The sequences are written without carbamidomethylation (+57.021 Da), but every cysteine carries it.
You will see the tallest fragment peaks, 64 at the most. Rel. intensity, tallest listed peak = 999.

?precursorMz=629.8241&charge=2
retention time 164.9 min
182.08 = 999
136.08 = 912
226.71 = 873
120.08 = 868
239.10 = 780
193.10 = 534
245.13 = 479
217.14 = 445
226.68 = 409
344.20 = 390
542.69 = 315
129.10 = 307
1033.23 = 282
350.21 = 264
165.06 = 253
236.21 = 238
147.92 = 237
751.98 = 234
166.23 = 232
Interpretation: MLVLFETSVGY
P(correct): 0.80
Other contenders: another sequence or form (0.20)
Measured neutral mass: 1257.634 Da
Annotated peaks: 182.08 y1 | 136.08 Imm-Y | 120.08 Imm-F | 239.10 y2 | 245.13 b2 | 217.14 a2 | 344.20 b3

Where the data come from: Derived from Homo sapiens. Sample details: strain: HEK293T; material: nuclear extract; extract: pull-down with biotinylated G4-containing core promoter DNA; treatment: vehicle (DMSO). The protease here was trypsin. Precursors were fragmented using HCD; instrument: Orbitrap Exploris 480.